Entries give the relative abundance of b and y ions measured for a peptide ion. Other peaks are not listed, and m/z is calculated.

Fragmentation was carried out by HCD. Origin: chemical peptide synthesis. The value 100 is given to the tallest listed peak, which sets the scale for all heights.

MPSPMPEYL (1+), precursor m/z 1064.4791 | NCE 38
-----
229.10, 100 <b2>
295.17, 74 <y2>
316.13, 74 <b3>
413.19, 56 <b4>
521.26, 47 <y4>
-----

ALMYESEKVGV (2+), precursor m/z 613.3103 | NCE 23
-----
118.09, 6 <y1>
175.11, 26 <y2>
185.13, 58 <b2>
274.18, 4 <y3>
316.17, 32 <b3>
402.27, 8 <y4>
455.73, 6 <y8^2+>
476.73, 8 <b8^2+>
479.23, 10 <b4>
521.25, 56 <y9^2+>
531.31, 9 <y5>
554.77, 6 <b10^2+>
577.79, 6 <y10^2+>
608.27, 12 <b5>
618.35, 54 <y6>
747.39, 66 <y7>
824.35, 7 <b7>
910.45, 100 <y8>
952.44, 7 <b8>
1041.49, 55 <y9>
1051.51, 30 <b9>
1108.53, 6 <b10>
-----

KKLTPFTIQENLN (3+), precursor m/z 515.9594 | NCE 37
-----
129.10, 11 <b2^2+>
133.06, 100 <y1>
246.14, 10 <y2>
257.20, 6 <b2>
284.69, 1 <b5^2+>
370.28, 4 <b3>
408.75, 8 <b7^2+>
465.29, 8 <b8^2+>
471.33, 16 <b4>
529.32, 8 <b9^2+>
568.38, 1 <b5>
593.85, 6 <b10^2+>
650.87, 4 <b11^2+>
715.45, 6 <b6>
816.50, 14 <b7>
831.42, 1 <y7>
929.58, 11 <b8>
1057.64, 4 <b9>
1186.68, 3 <b10>
1300.73, 2 <b11>
-----

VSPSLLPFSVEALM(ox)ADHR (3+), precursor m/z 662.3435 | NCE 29
-----
156.59, 1 <y2^2+>
175.12, 3 <y1>
187.11, 13 <b2>
249.62, 1 <y4^2+>
312.18, 17 <y2>
323.14, 1 <y5^2+>
371.19, 1 <b4>
379.68, 2 <y6^2+>
415.20, 3 <y7^2+>
427.20, 2 <y3>
479.72, 2 <y8^2+>
484.28, 1 <b5>
529.26, 2 <y9^2+>
572.77, 5 <y10^2+>
597.36, 2 <b6>
645.28, 9 <y5>
646.31, 5 <y11^2+>
694.84, 100 <y12^2+>
751.38, 26 <y13^2+>
758.36, 7 <y6>
807.92, 12 <y14^2+>
829.40, 8 <y7>
841.48, 2 <b8>
851.44, 16 <y15^2+>
899.96, 14 <y16^2+>
928.51, 1 <b9>
943.48, 2 <y17^2+>
958.44, 9 <y8>
1057.51, 3 <y9>
1144.54, 4 <y10>
1291.61, 2 <y11>
1388.66, 11 <y12>
1487.78, 1 <b14>
1501.75, 1 <y13>
-----

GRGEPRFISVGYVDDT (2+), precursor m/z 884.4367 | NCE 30
-----
120.07, 1 <y1>
214.13, 8 <b2>
235.09, 2 <y2>
271.15, 1 <b3>
350.12, 1 <y3>
400.19, 49 <b4>
449.19, 2 <y4>
457.25, 2 <b8^2+>
500.77, 3 <b9^2+>
550.30, 3 <b10^2+>
578.81, 3 <b11^2+>
636.32, 1 <y11^2+>
653.35, 3 <b6>
660.35, 6 <b12^2+>
669.27, 1 <y6>
709.88, 6 <b13^2+>
767.39, 86 <b14^2+>
824.91, 100 <b15^2+>
1368.68, 17 <y12>
1554.74, 3 <y14>
-----

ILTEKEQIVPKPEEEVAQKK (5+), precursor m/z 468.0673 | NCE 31
-----
147.11, 28 <y1>
202.14, 1 <y3^2+>
227.18, 33 <b2>
237.66, 9 <y4^2+>
275.21, 23 <y2>
287.19, 13 <y5^2+>
353.19, 11 <y9^3+>
395.89, 1 <y10^3+>
403.27, 12 <y3>
416.23, 3 <y7^2+>
421.73, 4 <b7^2+>
427.26, 1 <b11^3+>
428.24, 21 <y11^3+>
461.26, 6 <y12^3+>
474.30, 55 <y4>
478.28, 1 <b8^2+>
480.75, 2 <y8^2+>
529.28, 88 <y9^2+>
573.37, 18 <y5>
593.33, 17 <y10^2+>
621.68, 6 <b16^3+>
627.35, 22 <y16^3+>
641.85, 100 <y11^2+>
670.37, 11 <y17^3+>
691.39, 22 <y12^2+>
702.41, 9 <y6>
704.05, 25 <y18^3+>
747.93, 5 <y13^2+>
811.96, 3 <y14^2+>
817.95, 1 <b14^2+>
831.46, 7 <y7>
842.46, 11 <b7>
876.48, 9 <y15^2+>
940.53, 2 <y16^2+>
955.55, 1 <b8>
960.50, 5 <y8>
1054.61, 1 <b9>
1057.55, 63 <y9>
1185.65, 2 <y10>
1282.70, 5 <y11>
-----

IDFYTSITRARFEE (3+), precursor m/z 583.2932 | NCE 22
-----
148.06, 15 <y1>
229.12, 32 <b2>
376.19, 5 <b3>
454.73, 1 <y7^2+>
511.27, 3 <y8^2+>
554.79, 6 <y9^2+>
584.80, 1 <b10^2+>
605.31, 22 <y10^2+>
686.85, 29 <y11^2+>
760.38, 100 <y12^2+>
800.91, 10 <b13^2+>
817.89, 67 <y13^2+>
-----

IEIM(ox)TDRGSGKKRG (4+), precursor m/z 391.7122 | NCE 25
-----
232.14, 1 <y2>
243.13, 15 <b2>
244.67, 1 <y4^2+>
273.18, 1 <y5^2+>
282.51, 1 <y8^3+>
316.70, 1 <y6^2+>
320.85, 1 <y9^3+>
354.53, 2 <y10^3+>
360.24, 3 <y3>
403.54, 12 <y11^3+>
423.26, 7 <y8^2+>
441.24, 100 <y12^3+>
444.90, 1 <b12^3+>
480.77, 3 <y9^2+>
484.25, 57 <y13^3+>
531.29, 31 <y10^2+>
545.35, 1 <y5>
604.81, 33 <y11^2+>
661.35, 1 <y12^2+>
689.41, 1 <y7>
-----

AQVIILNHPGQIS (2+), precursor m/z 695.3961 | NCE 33
-----
106.05, 1 <y1>
110.07, 2 <immonium H>
200.10, 100 <b2>
219.13, 2 <y2>
299.17, 53 <b3>
347.19, 1 <y3>
404.21, 1 <y4>
412.26, 13 <b4>
489.77, 1 <y9^2+>
501.27, 24 <y5>
525.34, 3 <b5>
638.33, 6 <y6>
752.37, 8 <y7>
865.45, 11 <y8>
889.53, 1 <b8>
978.54, 17 <y9>
986.58, 3 <b9>
1043.60, 1 <b10>
1091.62, 14 <y10>
1171.66, 1 <b11>
1190.69, 9 <y11>
-----

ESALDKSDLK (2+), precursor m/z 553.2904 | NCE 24
-----
147.11, 15 <y1>
217.08, 4 <b2>
260.20, 100 <y2>
288.12, 7 <b3>
401.20, 2 <b4>
409.73, 2 <y7^2+>
445.25, 13 <y8^2+>
462.26, 5 <y4>
488.77, 16 <y9^2+>
516.23, 5 <b5>
590.35, 11 <y5>
644.33, 2 <b6>
705.38, 18 <y6>
731.36, 1 <b7>
818.46, 10 <y7>
846.38, 82 <b8>
889.50, 11 <y8>
959.47, 9 <b9>
976.53, 1 <y9>
-----

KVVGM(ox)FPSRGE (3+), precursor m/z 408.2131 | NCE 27
-----
148.06, 2 <y1>
205.08, 1 <y2>
228.17, 1 <b2>
266.15, 10 <b5^2+>
273.14, 28 <y5^2+>
327.24, 2 <b3>
346.67, 2 <y6^2+>
361.18, 1 <y3>
384.26, 24 <b4>
448.22, 18 <y4>
531.30, 29 <b5>
545.27, 100 <y5>
678.36, 4 <b6>
692.34, 10 <y6>
896.39, 1 <y8>
-----

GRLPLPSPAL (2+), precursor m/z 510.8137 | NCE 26
-----
132.10, 8 <y1>
203.14, 2 <y2>
214.13, 2 <b2>
300.19, 92 <y3>
317.71, 5 <b6^2+>
327.21, 5 <b3>
361.22, 7 <b7^2+>
387.22, 5 <y4>
409.75, 28 <b8^2+>
424.27, 1 <b4>
445.27, 32 <b9^2+>
482.30, 1 <y9^2+>
484.28, 23 <y5>
537.35, 59 <b5>
597.36, 1 <y6>
634.40, 5 <b6>
694.41, 4 <y7>
721.44, 100 <b7>
889.53, 19 <b9>
-----

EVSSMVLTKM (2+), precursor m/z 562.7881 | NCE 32
-----
150.06, 20 <y1>
229.12, 29 <b2>
278.15, 64 <y2>
379.20, 58 <y3>
492.29, 69 <y4>
498.27, 3 <y9^2+>
534.22, 4 <b5>
591.35, 40 <y5>
722.39, 24 <y6>
809.43, 23 <y7>
896.46, 100 <y8>
-----

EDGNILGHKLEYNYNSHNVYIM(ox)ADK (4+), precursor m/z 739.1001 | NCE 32
-----
147.11, 78 <y1>
167.09, 19 <y3^2+>
245.08, 41 <b2>
262.14, 66 <y2>
302.10, 11 <b3>
333.18, 68 <y3>
416.14, 32 <b4>
480.21, 56 <y4>
495.24, 5 <b13^3+>
529.23, 21 <b5>
539.29, 5 <b10^2+>
553.77, 37 <y9^2+>
593.30, 44 <y5>
597.28, 24 <y10^2+>
654.31, 20 <y11^2+>
685.34, 15 <b12^2+>
699.33, 5 <b7>
700.32, 15 <b18^3+>
706.67, 20 <y17^3+>
733.35, 26 <b19^3+>
735.84, 22 <y12^2+>
742.36, 7 <b13^2+>
752.36, 21 <y18^3+>
756.36, 100 <y6>
771.36, 66 <y19^3+>
792.86, 31 <y13^2+>
809.06, 79 <y20^3+>
823.89, 6 <b14^2+>
836.39, 17 <b8>
846.75, 34 <y21^3+>
855.43, 50 <y7>
874.39, 42 <y14^2+>
884.77, 10 <y22^3+>
898.09, 12 <b23^3+>
903.77, 27 <y23^3+>
924.43, 12 <b16^2+>
936.43, 10 <b24^3+>
938.91, 30 <y15^2+>
942.12, 11 <y24^3+>
969.47, 72 <y8>
995.45, 56 <y16^2+>
1059.50, 43 <y17^2+>
1106.53, 22 <y9>
1156.54, 10 <y19^2+>
1193.56, 15 <y10>
1213.08, 7 <y20^2+>
1307.60, 13 <y11>
-----